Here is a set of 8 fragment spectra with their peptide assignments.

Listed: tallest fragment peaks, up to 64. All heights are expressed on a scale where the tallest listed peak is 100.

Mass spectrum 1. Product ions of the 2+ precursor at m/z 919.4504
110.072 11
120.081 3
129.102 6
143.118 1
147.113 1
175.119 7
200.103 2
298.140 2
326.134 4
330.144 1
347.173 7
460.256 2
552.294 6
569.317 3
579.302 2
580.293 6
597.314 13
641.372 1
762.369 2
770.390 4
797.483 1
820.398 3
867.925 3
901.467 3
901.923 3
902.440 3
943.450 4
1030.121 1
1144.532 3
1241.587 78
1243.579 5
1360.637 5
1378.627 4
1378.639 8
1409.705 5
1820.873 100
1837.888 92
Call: QAFLHPGGSPNQLSNDR
Probability correct: 90%
Formula: C78H120N26O26
Calculated monoisotopic mass: 1836.8867 Da
Bonds covered: 7 of 16
Order not shown by the fragments: Q1-A2, G7-S9, P10-D16
Interpreted peaks:
mz,ion
110.07,imm. H
120.08,imm. F
175.12,y1
200.10,b2
330.14,b3-17
347.17,b3
460.26,b4
569.32,a5
579.30,b5-18
580.29,b5-17
597.31,b5
943.45,y8
1144.53,y11
1241.59,y12
1360.64,y13-18
1378.64,y13
1837.89,precursor

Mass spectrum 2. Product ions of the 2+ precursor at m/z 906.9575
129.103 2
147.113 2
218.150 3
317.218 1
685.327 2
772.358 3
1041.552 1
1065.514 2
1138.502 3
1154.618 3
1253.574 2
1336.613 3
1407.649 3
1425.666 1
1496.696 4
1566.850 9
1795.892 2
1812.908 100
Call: AAQREESPPSEATAAVAK
Probability correct: 90%
Formula: C75H125N23O29
Calculated monoisotopic mass: 1811.9014 Da
Bonds covered: 7 of 17
Order not shown by the fragments: A1-E6, P8-A12, T13-A14
Interpreted peaks:
mz,ion
129.10,y1-18
147.11,y1
218.15,y2
317.22,y3
685.33,b6
772.36,b7
1041.55,y11
1253.57,b12
1336.61,b13-18
1407.65,b14-18
1425.67,b14
1496.70,b15
1812.91,precursor

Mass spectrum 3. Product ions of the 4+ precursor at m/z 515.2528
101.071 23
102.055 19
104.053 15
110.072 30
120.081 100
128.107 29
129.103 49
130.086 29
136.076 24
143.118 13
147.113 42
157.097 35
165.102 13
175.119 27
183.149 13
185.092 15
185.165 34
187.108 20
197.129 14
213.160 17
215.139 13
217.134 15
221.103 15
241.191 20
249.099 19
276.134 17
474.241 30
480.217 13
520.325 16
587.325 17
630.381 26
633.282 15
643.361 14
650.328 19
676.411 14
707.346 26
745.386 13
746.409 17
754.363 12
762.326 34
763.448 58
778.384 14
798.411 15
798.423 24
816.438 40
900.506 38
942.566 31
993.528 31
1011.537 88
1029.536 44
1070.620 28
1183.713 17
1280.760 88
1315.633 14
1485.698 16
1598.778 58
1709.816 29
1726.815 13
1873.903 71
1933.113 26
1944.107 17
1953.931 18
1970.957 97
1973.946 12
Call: SPFQLENHRPC(+57.02)LDSMVK
Probability correct: 90%
Formula: C88H140N26O27S2
Calculated monoisotopic mass: 2056.9823 Da
Bonds covered: 5 of 16
Order not shown by the fragments: F3-Q4, E6-V16
Interpreted peaks:
mz,ion
101.07,imm. Q
102.06,imm. E
104.05,imm. M
110.07,imm. H
120.08,imm. F
129.10,y1-18
130.09,y1-17
147.11,y1
157.10,a2
185.09,b2
1485.70,y12
1598.78,y13
1709.82,y14-17
1873.90,y15
1953.93,y16-17
1970.96,y16

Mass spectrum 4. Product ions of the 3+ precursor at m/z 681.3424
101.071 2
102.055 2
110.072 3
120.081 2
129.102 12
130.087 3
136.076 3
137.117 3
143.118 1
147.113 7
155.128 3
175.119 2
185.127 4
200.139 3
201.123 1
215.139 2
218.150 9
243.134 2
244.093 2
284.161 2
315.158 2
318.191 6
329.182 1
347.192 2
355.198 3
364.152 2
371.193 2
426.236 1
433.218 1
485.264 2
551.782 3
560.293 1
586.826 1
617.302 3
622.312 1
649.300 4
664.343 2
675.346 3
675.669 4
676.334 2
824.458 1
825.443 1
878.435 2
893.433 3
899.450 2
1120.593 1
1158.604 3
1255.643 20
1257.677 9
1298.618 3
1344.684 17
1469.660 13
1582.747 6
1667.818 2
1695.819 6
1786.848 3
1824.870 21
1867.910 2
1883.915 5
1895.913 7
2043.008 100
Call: RPREEKEQEDGDLLEAK
Probability correct: 90%
Formula: C84H140N26O33
Calculated monoisotopic mass: 2041.0076 Da
Bonds covered: 6 of 16
Order not shown by the fragments: R1-D10, G11-D12
Interpreted peaks:
mz,ion
101.07,imm. Q
102.06,imm. E
129.10,y1-18
130.09,y1-17
147.11,y1
200.14,y2-18
201.12,y2-17
218.15,y2
329.18,y3-18
347.19,y3
649.30,b10^2+
675.35,precursor-18^3+
675.67,precursor-17^3+
1469.66,b12
1582.75,b13
1695.82,b14
1824.87,b15
1867.91,y16-18
1895.91,b16

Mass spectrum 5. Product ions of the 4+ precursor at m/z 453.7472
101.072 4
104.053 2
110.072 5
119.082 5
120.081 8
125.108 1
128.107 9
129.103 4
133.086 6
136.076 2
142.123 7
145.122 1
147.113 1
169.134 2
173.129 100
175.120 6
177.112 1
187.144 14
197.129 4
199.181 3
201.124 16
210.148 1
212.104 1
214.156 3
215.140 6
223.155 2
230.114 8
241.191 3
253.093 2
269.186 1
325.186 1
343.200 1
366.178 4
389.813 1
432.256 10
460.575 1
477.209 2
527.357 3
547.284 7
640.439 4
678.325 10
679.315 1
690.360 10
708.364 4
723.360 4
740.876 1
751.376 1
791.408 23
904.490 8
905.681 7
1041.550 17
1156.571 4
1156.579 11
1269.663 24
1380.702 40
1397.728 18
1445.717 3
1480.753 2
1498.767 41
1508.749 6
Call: SILTQIDHILMDKER
Probability correct: 99%
Formula: C78H134N22O25S
Calculated monoisotopic mass: 1810.9611 Da
Bonds covered: 12 of 14
Order not shown by the fragments: S1-I2, K13-E14
Interpreted peaks:
mz,ion
101.07,imm. Q
104.05,imm. M
110.07,imm. H
173.13,a2
175.12,y1
187.14,LT-28 internal
197.13,LT-18 internal
201.12,b2
212.10,TQ-18 internal
215.14,LT internal
230.11,TQ internal
253.09,DH internal
325.19,LTQ-18 internal
343.20,LTQ internal
366.18,IDH internal
432.26,y3
547.28,y4
678.33,y5
690.36,y11-18^2+
740.88,y12-18^2+
791.41,y6
904.49,y7
1041.55,y8
1156.58,y9
1269.66,y10
1397.73,y11
1480.75,y12-18
1498.77,y12

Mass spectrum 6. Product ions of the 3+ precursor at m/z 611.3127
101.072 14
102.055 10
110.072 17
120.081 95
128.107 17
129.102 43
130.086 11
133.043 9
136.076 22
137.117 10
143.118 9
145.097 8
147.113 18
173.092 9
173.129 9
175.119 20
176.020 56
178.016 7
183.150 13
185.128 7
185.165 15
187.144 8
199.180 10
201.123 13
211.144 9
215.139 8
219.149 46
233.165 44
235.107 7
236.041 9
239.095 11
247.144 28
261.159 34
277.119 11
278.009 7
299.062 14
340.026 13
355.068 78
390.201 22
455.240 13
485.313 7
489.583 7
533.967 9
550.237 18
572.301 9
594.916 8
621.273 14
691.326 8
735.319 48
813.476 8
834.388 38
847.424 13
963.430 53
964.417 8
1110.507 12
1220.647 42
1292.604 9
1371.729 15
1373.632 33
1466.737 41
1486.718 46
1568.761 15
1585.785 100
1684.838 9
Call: FVVIHDRYDHQQFK
Probability correct: 90%
Formula: C85H122N24O22
Calculated monoisotopic mass: 1830.9166 Da
Bonds covered: 4 of 13
Order not shown by the fragments: F1-V2, H5-F13
Interpreted peaks:
mz,ion
101.07,imm. Q
110.07,imm. H
120.08,imm. F
129.10,y1-18
130.09,y1-17
136.08,imm. Y
147.11,y1
219.15,a2
247.14,b2
1373.63,y10
1486.72,y11
1568.76,y12-17
1585.79,y12

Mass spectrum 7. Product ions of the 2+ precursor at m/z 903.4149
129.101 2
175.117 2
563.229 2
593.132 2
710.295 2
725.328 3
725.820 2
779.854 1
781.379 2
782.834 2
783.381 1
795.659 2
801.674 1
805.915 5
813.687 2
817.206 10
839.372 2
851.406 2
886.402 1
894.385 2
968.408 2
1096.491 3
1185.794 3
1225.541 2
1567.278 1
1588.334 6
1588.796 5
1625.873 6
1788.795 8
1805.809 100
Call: LQDSHEKEYINC(+57.02)NR
Probability correct: 90%
Formula: C74H116N24O27S
Calculated monoisotopic mass: 1804.8162 Da
Bonds covered: 8 of 13
Order not shown by the fragments: L1-Q2, S4-H5, Y9-I10, N11-N13
Interpreted peaks:
mz,ion
175.12,y1
563.23,y4
710.30,b6
725.33,y11^2+
782.83,y12^2+
839.37,y6
894.39,precursor-18^2+
968.41,y7
1096.49,y8
1225.54,y9
1805.81,precursor

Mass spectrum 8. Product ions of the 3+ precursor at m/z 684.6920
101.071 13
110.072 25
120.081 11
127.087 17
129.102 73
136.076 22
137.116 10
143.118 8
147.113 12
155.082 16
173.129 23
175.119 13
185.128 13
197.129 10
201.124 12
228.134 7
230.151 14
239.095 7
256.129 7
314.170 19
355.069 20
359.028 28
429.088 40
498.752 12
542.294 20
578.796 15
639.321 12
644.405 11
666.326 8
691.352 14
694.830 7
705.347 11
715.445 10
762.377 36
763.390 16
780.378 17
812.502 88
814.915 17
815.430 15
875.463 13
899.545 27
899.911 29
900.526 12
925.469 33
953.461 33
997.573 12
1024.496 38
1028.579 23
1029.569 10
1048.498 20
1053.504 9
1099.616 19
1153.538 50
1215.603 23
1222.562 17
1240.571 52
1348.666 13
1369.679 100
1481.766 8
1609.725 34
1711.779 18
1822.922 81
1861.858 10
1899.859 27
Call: TKGHFSTGHAESPATIVVGR
Probability correct: 99%
Formula: C89H142N28O28
Calculated monoisotopic mass: 2051.0548 Da
Bonds covered: 10 of 19
Order not shown by the fragments: T1-K2, G3-H4, S6-H9, T15-G19
Interpreted peaks:
mz,ion
110.07,imm. H
120.08,imm. F
175.12,y1
230.15,b2
256.13,SPA internal
644.41,y6
715.45,y7
812.50,y8
814.92,y16^2+
899.55,y9
925.47,a9
953.46,b9
1024.50,b10
1028.58,y10
1099.62,y11
1153.54,b11
1222.56,b12-18
1240.57,b12
1481.77,y15
1822.92,y18

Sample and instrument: Taxonomy: Gallus gallus. The study compares the protein composition of mitotic chromosome scaffolds from chicken cells with the condensin subunit SMC2 switched on or off. It uses SILAC labelling so that both conditions are mixed and quantified within the same runs. Mitotic chromosome scaffolds isolated from SILAC-labelled cells with SMC2 on or off, mixed, digested and analysed by LC-MS/MS with HCD on an LTQ Orbitrap Velos. Proteins were cut into peptides with trypsin. Measurements were performed with LTQ Orbitrap Velos as the instrument.